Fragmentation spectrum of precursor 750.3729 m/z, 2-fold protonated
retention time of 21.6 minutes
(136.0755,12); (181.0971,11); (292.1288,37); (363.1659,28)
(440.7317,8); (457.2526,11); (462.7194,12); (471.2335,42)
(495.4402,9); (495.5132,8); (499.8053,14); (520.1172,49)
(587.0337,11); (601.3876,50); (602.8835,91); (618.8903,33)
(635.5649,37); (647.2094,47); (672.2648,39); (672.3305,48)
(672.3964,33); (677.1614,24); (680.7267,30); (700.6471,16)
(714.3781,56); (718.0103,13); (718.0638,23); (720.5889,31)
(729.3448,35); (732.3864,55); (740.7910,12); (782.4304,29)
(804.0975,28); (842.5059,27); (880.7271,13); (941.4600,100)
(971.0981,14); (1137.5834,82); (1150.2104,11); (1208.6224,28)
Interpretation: YQAPVPQMQPNAR - 0.90
Molecular formula: C65H102N20O19S
Theoretical neutral mass: 1498.7351 Da
Backbone bonds with an ion: 4 of 12
Annotated peaks: immonium Y = 136.0755; b2 = 292.1288; b3 = 363.1659; y4 = 457.2526; y8-NH3 2+ = 462.7194; y8 2+ = 471.2335; y8 = 941.4600; y10 = 1137.5834; y11 = 1208.6224

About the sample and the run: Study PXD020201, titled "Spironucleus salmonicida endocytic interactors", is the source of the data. Organism: Spironucleus salmonicida. Native anti-HA co-immunoprecipitation from wild-type and HA-CHC transgenic S. salmonicida trophozoites without cross-linking; SDS-PAGE, Instant blue staining, in-gel trypsin digestion; label-free LC-MS/MS on Orbitrap Fusion Lumos; Scaffold spectral-count filtering. The sample: extract: native anti-HA co-immunoprecipitation eluate. Digestion: trypsin. The instrument in this experiment was Orbitrap Fusion Lumos.